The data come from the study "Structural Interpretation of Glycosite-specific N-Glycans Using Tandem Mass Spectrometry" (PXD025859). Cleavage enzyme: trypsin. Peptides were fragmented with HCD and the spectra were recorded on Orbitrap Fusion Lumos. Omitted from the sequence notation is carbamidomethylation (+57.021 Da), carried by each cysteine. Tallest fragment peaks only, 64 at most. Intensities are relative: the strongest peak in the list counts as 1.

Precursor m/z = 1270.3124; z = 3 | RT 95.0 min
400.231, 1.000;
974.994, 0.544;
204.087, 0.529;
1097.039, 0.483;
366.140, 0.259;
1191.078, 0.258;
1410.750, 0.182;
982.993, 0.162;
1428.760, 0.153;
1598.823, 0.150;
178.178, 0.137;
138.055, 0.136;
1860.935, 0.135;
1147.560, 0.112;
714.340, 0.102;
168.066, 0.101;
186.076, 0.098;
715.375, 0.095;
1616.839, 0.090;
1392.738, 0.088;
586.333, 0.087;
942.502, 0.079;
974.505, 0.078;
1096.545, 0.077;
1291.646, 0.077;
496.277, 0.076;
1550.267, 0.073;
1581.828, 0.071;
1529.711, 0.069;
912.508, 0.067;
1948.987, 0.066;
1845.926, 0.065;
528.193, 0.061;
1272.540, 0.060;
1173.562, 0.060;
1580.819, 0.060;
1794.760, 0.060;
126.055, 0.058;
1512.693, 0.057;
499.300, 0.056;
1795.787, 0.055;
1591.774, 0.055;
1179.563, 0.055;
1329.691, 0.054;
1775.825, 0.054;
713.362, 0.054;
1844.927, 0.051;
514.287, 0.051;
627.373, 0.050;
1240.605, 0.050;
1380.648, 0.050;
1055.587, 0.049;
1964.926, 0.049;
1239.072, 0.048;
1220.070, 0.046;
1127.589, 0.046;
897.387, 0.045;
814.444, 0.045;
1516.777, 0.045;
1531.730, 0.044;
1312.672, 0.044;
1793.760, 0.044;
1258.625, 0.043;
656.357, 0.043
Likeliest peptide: EALSIIGDINTTTVSTPM[+15.9949]PPPVDDSWLQVQ[+0.9840]SVPAGR (strong)
Modifications: oxidation on M18 and deamidation on Q30
Molecular formula: C166H266N42O58S
Cleavages seen: 16 of 35
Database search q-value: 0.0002
Residues whose order the peaks leave open: E1-I5, G7-I9, N10-T11, P17-M18, P19-W26, P33-R36
Fragment ions: [(400.231, "y4"), (496.277, "b5-H2O"), (499.300, "y5"), (514.287, "b5"), (586.333, "y6"), (627.373, "b6"), (713.362, "y13-H2O^2+"), (715.375, "y7"), (814.444, "y8"), (912.508, "b9"), (942.502, "y9"), (974.994, "y18^2+"), (1055.587, "y10"), (1097.039, "y20^2+"), (1127.589, "b11"), (1147.560, "y21^2+"), (1191.078, "y22^2+"), (1240.605, "y23^2+"), (1312.672, "b13-NH3"), (1329.691, "b13"), (1410.750, "b14-H2O"), (1428.760, "b14"), (1591.774, "y30^2+"), (1598.823, "b16-H2O"), (1616.839, "b16"), (1860.935, "b18"), (1948.987, "y18")]